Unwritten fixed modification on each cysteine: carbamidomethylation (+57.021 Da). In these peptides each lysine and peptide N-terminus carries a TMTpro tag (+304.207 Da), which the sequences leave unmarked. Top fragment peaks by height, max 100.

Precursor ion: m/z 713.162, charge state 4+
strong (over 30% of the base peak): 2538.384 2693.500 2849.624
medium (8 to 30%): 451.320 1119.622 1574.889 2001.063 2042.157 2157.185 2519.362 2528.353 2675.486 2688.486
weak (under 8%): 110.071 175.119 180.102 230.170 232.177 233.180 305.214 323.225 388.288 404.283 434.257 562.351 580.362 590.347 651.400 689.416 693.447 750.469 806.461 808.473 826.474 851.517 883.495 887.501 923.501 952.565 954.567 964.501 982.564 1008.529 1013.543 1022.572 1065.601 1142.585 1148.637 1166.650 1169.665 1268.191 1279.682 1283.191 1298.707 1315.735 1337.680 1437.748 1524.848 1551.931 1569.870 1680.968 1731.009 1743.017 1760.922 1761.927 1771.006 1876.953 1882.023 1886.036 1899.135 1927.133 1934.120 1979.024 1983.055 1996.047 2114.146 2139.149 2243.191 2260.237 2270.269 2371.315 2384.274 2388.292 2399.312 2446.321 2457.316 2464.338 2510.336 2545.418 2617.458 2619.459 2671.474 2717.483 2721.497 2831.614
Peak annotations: 451.320 y1 +K, 580.362 y2 +E, 693.447 y3 +I, 808.473 y4 +D, 923.501 y5 +D, 1022.572 y6 +V, 1119.622 y7 +P, 1551.931 y8 +K, 1680.968 y9 +E, 434.257 b1 +E, 1169.665 b5, 1298.707 b6 +E, 1731.009 b7 +K, 1927.133 b9 +PV, 2042.157 b10 +D, 2157.185 b11 +D, 2270.269 b12 +I, 2399.312 b13 +E, 562.351 y2-H2O, 1899.135 a9, 2371.315 a13, 2849.624 parent, 305.214 intact tag
What it could be: {"EKTSDEKPVDDIEK": "almost certain"}
Formula: C100[13C]28H213N21[15N]8O41; Monoisotopic mass: 2848.6176 Da; Cleavages seen: 10 of 13; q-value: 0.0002; Measured neutral mass: 2848.619 Da; Stretches of unproven order: K2-D5

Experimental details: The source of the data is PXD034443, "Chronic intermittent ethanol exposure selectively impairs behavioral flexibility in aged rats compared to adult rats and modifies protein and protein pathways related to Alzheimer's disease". Species of origin: Rattus norvegicus. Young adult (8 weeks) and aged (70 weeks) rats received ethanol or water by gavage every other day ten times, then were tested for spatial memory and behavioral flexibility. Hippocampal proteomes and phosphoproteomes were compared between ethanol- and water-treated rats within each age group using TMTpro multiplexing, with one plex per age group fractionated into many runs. Experimental condition: material: hippocampus; time: young adult (8 weeks old at start); tmt mix: ethanol gavage and water gavage rats; fraction: 21. Proteolysis: trypsin. Instrument of acquisition: Q Exactive HF.